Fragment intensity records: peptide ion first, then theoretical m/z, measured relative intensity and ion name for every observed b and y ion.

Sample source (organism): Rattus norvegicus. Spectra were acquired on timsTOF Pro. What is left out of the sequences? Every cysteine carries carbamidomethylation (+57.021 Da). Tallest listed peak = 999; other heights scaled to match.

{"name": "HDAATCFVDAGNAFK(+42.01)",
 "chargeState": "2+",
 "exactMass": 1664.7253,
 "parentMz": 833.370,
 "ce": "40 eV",
 "m_z": [253.093, 324.130, 336.192, 395.167, 407.229, 496.215, 521.272, 578.293, 649.330, 656.246, 764.357, 803.314, 863.426, 902.383, 1017.409, 1088.447, 1145.468, 1259.511, 1330.548, 1477.616],
 "int": [514, 382, 999, 742, 610, 411, 397, 632, 375, 448, 360, 301, 330, 771, 463, 140, 360, 360, 367, 176],
 "annotation": ["b2", "b3", "y2", "b4", "y3", "b5", "y4", "y5", "y6", "b6", "y7", "b7", "y8", "b8", "b9", "b10", "b11", "b12", "b13", "b14"]}

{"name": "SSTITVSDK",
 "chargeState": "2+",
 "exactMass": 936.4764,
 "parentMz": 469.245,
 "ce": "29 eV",
 "m_z": [276.119, 349.172, 490.251, 549.288, 662.372, 676.351, 763.420, 791.378],
 "int": [79, 587, 301, 999, 523, 396, 412, 817],
 "annotation": ["b3", "y3", "b5", "y5", "y6", "b7", "y7", "b8"]}

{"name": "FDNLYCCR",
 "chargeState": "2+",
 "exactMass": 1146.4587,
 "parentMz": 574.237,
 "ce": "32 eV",
 "m_z": [263.103, 335.150, 377.146, 490.230, 495.180, 653.293, 658.244, 771.328, 885.371, 1000.398],
 "int": [288, 128, 326, 267, 233, 48, 999, 442, 511, 252],
 "annotation": ["b2", "y2", "b3", "b4", "y3", "b5", "y4", "y5", "y6", "y7"]}

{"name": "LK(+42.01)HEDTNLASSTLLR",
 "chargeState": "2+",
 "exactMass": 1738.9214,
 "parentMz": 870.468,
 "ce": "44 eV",
 "m_z": [284.197, 401.287, 421.256, 502.335, 550.298, 589.367, 665.325, 676.399, 747.436, 766.373, 860.520, 880.416, 974.563, 1064.537, 1075.611, 1151.569, 1190.638, 1319.680, 1456.739],
 "int": [624, 791, 302, 624, 635, 770, 510, 884, 749, 759, 624, 489, 999, 208, 375, 677, 510, 468, 239],
 "annotation": ["b2", "y3", "b3", "y4", "b4", "y5", "b5", "y6", "y7", "b6", "y8", "b7", "y9", "b9", "y10", "b10", "y11", "y12", "y13"]}